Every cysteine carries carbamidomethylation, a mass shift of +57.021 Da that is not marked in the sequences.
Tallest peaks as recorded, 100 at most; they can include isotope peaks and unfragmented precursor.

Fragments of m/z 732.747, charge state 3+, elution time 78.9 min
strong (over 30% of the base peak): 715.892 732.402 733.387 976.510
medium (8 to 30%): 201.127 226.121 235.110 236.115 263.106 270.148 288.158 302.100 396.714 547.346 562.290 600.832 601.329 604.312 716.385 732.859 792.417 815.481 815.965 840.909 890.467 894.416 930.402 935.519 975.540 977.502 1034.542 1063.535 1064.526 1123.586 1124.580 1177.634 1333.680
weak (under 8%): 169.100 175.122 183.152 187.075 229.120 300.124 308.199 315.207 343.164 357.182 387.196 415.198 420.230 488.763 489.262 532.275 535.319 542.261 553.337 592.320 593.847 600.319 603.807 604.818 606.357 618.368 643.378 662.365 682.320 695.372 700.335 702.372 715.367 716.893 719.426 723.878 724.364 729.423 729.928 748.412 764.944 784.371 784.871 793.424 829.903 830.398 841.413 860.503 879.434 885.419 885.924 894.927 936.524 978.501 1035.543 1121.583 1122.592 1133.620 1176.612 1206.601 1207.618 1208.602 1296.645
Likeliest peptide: AAAPLSIAAPPLPAYPPAHSQR
Estimated confidence: probable, 90%
Modifications: none
Formula: C101H158N28O27
Calculated mass: 2195.1851 Da
Explained intensity: 13%
Protein match: Actin remodeling regulator NHS (NHS, Q6T4R5)
Residues: 252-273
Order not fixed by the main ion series: A1-A9, P11-L12, P13-Y15, P17-Q21
Ion assignments: 175.122 (y1) | 695.372 (y6) | 792.417 (y7) | 396.714 (y7^2) | 1123.586 (y10) | 562.290 (y10^2) | 1333.680 (y12) | 715.892 (y13^2) | 606.357 (b7-H2O) | 793.424 (y7 M+1)

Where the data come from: organism=Homo sapiens. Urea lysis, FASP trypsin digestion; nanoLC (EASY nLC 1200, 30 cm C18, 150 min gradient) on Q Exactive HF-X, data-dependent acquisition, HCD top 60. Enzyme: trypsin. Peptides were fragmented with HCD.